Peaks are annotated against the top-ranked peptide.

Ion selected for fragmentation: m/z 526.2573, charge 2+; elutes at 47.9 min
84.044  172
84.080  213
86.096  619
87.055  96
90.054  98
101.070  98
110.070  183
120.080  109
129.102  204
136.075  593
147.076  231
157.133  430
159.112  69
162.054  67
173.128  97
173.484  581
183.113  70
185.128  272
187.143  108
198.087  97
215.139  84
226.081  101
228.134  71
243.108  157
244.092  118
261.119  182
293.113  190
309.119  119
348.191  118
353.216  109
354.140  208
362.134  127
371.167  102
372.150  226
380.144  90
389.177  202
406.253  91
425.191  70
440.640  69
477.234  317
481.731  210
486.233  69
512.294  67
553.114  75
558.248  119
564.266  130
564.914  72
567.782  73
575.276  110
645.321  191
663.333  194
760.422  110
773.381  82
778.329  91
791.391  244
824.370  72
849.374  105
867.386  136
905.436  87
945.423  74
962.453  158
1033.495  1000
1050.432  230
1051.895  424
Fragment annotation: 90.054 y1, 147.076 y2, 261.119 y3, 389.177 y4, 575.276 y6, 867.386 y8, 185.128 b2, 348.191 b3, 477.234 b4, 564.266 b5, 663.333 b6, 791.391 b7, 905.436 b8, 962.453 b9, 243.108 y3-H2O, 244.092 y3-NH3, 371.167 y4-H2O, 372.150 y4-NH3, 558.248 y6-NH3, 849.374 y8-H2O, 645.321 b6-H2O, 773.381 b7-H2O, 945.423 b9-NH3, 157.133 a2, 228.134 internal VQ, 293.113 internal YE, 362.134 internal YES-H2O, 380.144 internal YES, 84.044 imm E-H2O, 86.096 imm L/I, 87.055 imm N, 101.070 imm Q, 136.075 imm Y
Interpretation: ALYESVQNGA
Probability: 99%
Chemical formula: C45H70N12O17
Calculated monoisotopic mass: 1050.4982 Da
Mass error: +1.8 ppm
Bonds covered: 8 of 9
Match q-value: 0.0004
Protein match: HMG domain-containing protein 3 (HMGXB3, Q12766)
Protein positions: 1037-1046
Organism: Homo sapiens
Observed mass: 1050.500 Da
Order not shown by the fragments: A1-L2

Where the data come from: Organism(s): Homo sapiens. Recorded for this sample: run type: fraction series; strain: SK-N-MC expressing HLA-A*02:01; material: cells; health: Ewing sarcoma; treatment: untreated; extract: HLA class I peptides (bb7.2 immunoprecipitation); fraction: 2. The spectra come from peptides that were not subjected to protease digestion. The experiment used Orbitrap Fusion as its mass spectrometer.